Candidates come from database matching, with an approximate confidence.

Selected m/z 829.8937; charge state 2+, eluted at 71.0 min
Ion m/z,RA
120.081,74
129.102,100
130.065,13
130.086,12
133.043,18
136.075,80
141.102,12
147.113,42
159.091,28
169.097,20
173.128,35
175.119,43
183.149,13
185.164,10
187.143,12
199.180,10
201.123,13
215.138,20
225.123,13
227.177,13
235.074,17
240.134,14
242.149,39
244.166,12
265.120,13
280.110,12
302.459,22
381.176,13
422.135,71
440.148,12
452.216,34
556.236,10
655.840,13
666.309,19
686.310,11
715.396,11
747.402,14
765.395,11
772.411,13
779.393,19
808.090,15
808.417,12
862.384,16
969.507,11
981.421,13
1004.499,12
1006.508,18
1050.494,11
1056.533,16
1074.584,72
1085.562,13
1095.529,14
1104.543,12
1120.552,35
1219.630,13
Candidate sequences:
* EYM[Oxidation]VNNLIDVASM[Oxidation]K [very high, 99%]
Modified residues: oxidation on M3 and oxidation on M13; Molecular formula: C70H115N17O25S2; Calculated monoisotopic mass: 1657.7691 Da; Mass error: +2.2 ppm; Explained intensity: 41%; Bond coverage: 8 of 13; Protein: Uncharacterized protein (A0A7M7TCF4); Measured neutral mass: 1657.773 Da; Order not fixed by the main ion series: E1-M3, N6-L7, D9-V10, S12-M13
Assignments: 129.102 y(1)-H2O+; 130.086 y(1)-NH3+; 136.075 immonium Y; 147.113 y(1)+; 265.120 a(2)+; 381.176 y(3)+; 422.135 b(3)-H2O+; 440.148 b(3)+; 452.216 y(4)+; 666.309 y(6)+; 715.396 y(7)-CH4SO+; 779.393 y(7)+; 862.384 b(7)-H2O+; 1006.508 y(9)+; 1120.552 y(10)+; 1219.630 y(11)+

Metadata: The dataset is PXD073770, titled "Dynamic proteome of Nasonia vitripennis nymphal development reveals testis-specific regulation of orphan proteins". The sample was taken from Nasonia vitripennis. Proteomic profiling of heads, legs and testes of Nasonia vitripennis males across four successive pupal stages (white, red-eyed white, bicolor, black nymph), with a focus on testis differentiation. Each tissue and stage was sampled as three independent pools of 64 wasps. The digesting enzyme was trypsin. The mass spectrometer was Q Exactive HF.